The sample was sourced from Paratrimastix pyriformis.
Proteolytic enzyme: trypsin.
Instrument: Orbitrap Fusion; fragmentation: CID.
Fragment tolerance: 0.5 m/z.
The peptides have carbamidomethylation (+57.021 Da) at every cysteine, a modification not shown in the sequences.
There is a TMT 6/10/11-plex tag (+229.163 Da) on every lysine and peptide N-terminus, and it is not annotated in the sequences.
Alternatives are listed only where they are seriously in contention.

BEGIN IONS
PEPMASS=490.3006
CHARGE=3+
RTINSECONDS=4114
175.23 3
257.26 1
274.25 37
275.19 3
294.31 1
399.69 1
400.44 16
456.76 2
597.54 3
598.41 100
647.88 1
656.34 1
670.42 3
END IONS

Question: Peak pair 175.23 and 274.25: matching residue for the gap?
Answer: Subtraction gives 99.02, which matches the residue mass of valine (V) (99.07).

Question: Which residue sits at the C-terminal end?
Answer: Arginine [R].

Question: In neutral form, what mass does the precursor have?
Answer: 1467.880 Da, found by subtracting 1.00728 from the m/z and multiplying the difference by 3.

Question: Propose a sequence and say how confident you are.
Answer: KPDLPADVR - 0.99

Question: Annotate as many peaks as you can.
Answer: 175.23 [y1], 274.25 [y2], 670.42 [y6], 400.44 [b3 2+], 456.76 [b4 2+], 598.41 [b7 2+]

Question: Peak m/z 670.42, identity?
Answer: Peak at m/z 670.42, assigned y6: the last 6 residues (LPADVR), charge 1+.

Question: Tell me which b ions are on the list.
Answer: b3, b4 and b7.

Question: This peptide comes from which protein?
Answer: rRNA-processing protein EFG1 (PAPYR_4074, A0ABQ8URK5), residues 13 to 21.

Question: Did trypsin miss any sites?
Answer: No missed cleavages.